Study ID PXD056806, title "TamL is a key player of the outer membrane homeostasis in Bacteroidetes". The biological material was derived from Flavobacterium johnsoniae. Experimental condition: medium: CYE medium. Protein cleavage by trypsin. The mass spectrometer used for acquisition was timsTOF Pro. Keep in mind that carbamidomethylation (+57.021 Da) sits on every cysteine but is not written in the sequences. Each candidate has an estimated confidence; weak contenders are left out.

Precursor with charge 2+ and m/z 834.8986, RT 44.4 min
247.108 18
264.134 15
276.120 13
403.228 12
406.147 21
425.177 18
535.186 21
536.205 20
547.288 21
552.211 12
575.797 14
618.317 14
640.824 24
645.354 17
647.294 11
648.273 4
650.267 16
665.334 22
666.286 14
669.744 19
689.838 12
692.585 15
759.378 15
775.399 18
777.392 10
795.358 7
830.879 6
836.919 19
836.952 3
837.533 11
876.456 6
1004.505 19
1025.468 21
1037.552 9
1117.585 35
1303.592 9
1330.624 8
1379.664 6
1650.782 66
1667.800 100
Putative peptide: QYMEIQTEVQANSK - 90%
Modifications: none
Precursor error: +0.1 ppm
Order not fixed by the main ion series: Q1-E4, E8-V9, Q10-K14
Ion assignments: y10 1117.585, b3-NH3 406.147, b4-NH3 535.186, y5 547.288, y9 1004.505, y7 775.399, a2 264.134, b4 552.211, b5-H2O 647.294, b11-H2O 1303.592, y8 876.456, b5-NH3 648.273